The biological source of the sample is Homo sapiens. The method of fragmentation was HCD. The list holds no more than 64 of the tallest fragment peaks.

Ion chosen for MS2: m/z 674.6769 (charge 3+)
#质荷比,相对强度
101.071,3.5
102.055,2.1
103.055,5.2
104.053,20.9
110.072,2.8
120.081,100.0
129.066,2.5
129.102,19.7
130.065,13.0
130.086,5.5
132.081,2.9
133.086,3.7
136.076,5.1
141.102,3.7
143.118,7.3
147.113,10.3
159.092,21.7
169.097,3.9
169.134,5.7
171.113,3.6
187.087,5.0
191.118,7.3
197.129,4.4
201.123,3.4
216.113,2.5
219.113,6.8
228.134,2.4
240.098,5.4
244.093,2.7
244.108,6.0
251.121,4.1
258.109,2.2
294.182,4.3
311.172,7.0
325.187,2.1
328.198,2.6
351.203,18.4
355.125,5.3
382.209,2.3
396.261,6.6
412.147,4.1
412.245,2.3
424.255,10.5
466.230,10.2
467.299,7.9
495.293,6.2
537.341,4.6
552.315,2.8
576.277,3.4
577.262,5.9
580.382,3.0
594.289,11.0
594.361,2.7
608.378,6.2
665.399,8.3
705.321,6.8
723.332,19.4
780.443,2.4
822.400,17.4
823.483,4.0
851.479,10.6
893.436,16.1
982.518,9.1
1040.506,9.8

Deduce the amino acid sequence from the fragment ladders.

Precursor at m/z 674.6769 and 3+, hence neutral mass 2021.009 Da.

In the y series, reading runs from the C-terminus and begins at water plus a proton (19.018):
y1 147.113: +128.095 = K
y2 294.182: +147.069 = F
y3 351.203: +57.021 = G
y4 466.230: +115.027 = D
y5 594.289: +128.059 = Q
y6 723.332: +129.043 = E
y7 822.400: +99.068 = V
y8 893.436: +71.036 = A
y9 1040.506: +147.070 = F
Mass difference, last y ion to MH+: 981.51 = a gap that this step does not resolve

Reading the b ions from the N-terminus, with a proton (1.007) as the start:
b2 169.097: +168.090 = perhaps A + P (order unknown)
b 325.187: +156.090 = perhaps R, or G + V (order unknown)
b 382.209: +57.022 = G
b 495.293: +113.084 = L/I
b 608.378: +113.085 = L/I
b 665.399: +57.021 = G
b 851.479: +186.080 = W
b 982.518: +131.039 = M

So far the sequence reads <gap 168.090><gap 156.090>GLLGWMFAVEQDGFK, with masses in place of the unread parts. I and L are not distinguished.

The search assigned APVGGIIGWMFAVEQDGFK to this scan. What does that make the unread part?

168.090: AP, 168.090 by calculation
156.090: VG, 156.090 by calculation
Calculated mass 2021.008 Da; observed 2021.009 Da.

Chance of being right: 99%
Interpreted peaks: {"101.071": "imm(Q)", "102.055": "imm(E)", "104.053": "imm(M)", "120.081": "imm(F)", "129.102": "y1-H2O", "130.086": "y1-NH3", "141.102": "a2", "143.118": "int. GI-CO", "147.113": "y1", "159.092": "imm(W)", "169.097": "b2", "169.134": "int. PV-CO", "171.113": "int. GI", "191.118": "int. FA-CO", "197.129": "int. PV", "216.113": "int. GW-CO", "219.113": "int. FA", "228.134": "int. GGI", "240.098": "int. EQ-H2O", "244.093": "int. QD", "244.108": "int. GW", "258.109": "int. EQ", "294.182": "y2", "311.172": "int. PVGG", "325.187": "b4", "351.203": "y3", "382.209": "b5", "424.255": "int. PVGGI", "466.230": "y4", "467.299": "a6", "495.293": "b6", "537.341": "int. PVGGII", "576.277": "y5-H2O", "577.262": "y5-NH3", "580.382": "a7", "594.289": "y5", "608.378": "b7", "665.399": "b8", "705.321": "y6-H2O", "723.332": "y6", "822.400": "y7", "823.483": "a9", "851.479": "b9", "893.436": "y8", "982.518": "b10", "1040.506": "y9"}